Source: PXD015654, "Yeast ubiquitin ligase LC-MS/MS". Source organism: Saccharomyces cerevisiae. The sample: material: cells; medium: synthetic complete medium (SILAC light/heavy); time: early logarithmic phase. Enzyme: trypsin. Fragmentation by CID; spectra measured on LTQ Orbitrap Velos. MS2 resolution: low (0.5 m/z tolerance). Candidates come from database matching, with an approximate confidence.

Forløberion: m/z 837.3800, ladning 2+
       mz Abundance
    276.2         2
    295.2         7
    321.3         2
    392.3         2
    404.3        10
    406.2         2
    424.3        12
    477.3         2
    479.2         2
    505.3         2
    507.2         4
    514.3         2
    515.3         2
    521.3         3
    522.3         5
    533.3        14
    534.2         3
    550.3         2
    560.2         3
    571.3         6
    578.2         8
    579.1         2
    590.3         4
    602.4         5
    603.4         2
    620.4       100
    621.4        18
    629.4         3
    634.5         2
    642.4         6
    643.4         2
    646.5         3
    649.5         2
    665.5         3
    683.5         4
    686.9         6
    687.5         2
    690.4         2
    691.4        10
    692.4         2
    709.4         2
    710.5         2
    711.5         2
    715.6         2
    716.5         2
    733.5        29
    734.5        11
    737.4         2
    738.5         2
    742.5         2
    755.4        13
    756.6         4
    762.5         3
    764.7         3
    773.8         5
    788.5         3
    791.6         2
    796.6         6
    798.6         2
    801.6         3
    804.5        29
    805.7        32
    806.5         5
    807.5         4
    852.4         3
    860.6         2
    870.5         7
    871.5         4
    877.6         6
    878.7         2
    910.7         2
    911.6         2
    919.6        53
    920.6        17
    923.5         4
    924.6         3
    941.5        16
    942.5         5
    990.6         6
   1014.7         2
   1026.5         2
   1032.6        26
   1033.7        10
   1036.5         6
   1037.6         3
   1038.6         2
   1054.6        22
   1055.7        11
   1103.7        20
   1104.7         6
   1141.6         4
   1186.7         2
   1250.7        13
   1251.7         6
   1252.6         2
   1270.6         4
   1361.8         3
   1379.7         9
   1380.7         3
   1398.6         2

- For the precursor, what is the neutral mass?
  Evaluating 2 × (m/z − 1.00728) gives 1672.745 Da.

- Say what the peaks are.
  y2 at 276.2; y3 at 404.3; y4 at 533.3; y5 at 620.4; y6 at 733.5; y7 at 804.5; y8 at 919.6; y9 at 1032.6; y10 at 1103.7; y11 at 1250.7; y12 at 1379.7; b2 at 295.2; b3 at 424.3; b4 at 571.3; b5 at 642.4; b6 at 755.4; b7 at 870.5; b8 at 941.5; b9 at 1054.6; b10 at 1141.6; b11 at 1270.6; b12 at 1398.6; y4-H2O at 515.3; y5-H2O at 602.4; y6-H2O at 715.6; y6-NH3 at 716.5; y9-H2O at 1014.7; y12-H2O at 1361.8; b3-H2O at 406.2; b6-H2O at 737.4; b7-H2O at 852.4; b8-H2O at 923.5; b9-H2O at 1036.5; a9 at 1026.5; y4 isotope at 534.2; y5 isotope at 621.4; b5 isotope at 643.4; y6 isotope at 734.5; b6 isotope at 756.6; b7 isotope at 871.5; y8 isotope at 920.6; b8 isotope at 942.5; y9 isotope at 1033.7; b9-H2O isotope at 1037.6; b9 isotope at 1055.7; y10 isotope at 1104.7; y11 isotope at 1251.7

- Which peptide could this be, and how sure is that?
  M(ox)FEM(ox)ALDAISEQTR, 99%

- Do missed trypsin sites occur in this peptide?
  It has none.

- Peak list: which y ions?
  y2, y3, y4, y5, y6, y7, y8, y9, y10, y11 and y12.